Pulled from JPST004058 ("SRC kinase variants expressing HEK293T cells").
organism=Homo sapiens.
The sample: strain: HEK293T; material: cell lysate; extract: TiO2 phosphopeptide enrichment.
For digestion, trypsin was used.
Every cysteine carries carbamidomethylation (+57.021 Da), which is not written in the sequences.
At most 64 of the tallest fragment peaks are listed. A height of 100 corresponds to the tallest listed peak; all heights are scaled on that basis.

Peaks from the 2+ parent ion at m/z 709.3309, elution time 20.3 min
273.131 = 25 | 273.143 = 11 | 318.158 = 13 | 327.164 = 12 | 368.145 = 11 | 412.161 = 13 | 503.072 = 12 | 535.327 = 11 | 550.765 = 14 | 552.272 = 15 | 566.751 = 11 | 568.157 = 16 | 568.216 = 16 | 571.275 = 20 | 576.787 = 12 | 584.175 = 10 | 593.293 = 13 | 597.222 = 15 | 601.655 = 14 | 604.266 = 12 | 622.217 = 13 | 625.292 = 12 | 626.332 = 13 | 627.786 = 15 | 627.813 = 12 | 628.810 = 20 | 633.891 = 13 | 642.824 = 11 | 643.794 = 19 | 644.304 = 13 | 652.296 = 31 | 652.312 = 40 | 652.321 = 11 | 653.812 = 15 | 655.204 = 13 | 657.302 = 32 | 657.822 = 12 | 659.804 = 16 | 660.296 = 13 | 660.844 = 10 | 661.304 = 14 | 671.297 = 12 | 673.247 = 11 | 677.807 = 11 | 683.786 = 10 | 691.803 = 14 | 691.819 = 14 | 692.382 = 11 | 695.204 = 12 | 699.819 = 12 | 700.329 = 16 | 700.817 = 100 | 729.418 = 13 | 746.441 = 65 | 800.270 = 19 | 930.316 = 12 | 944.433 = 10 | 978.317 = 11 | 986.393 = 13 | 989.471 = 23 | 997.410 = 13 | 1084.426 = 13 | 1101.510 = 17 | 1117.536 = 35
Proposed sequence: NWQY(ph)QETIKK, confident
Cleavages seen: 5 of 9; Protein: 26S proteasome non-ATPase regulatory subunit 6 (PSMD6, Q15008); Protein positions: 363-372; Organism: Homo sapiens; Precursor neutral mass: 1416.647 Da
Annotation:
  700.817 prec-NH3 2+
  746.441 y6
  652.312 y9 2+
  1117.536 y8
  273.131 a2
  989.471 y7
  643.794 y9-NH3 2+
  800.270 b5
  700.329 prec-H2O 2+
  550.765 y8-NH3 2+
  729.418 y6-NH3
  412.161 b3-NH3
  655.204 b4-NH3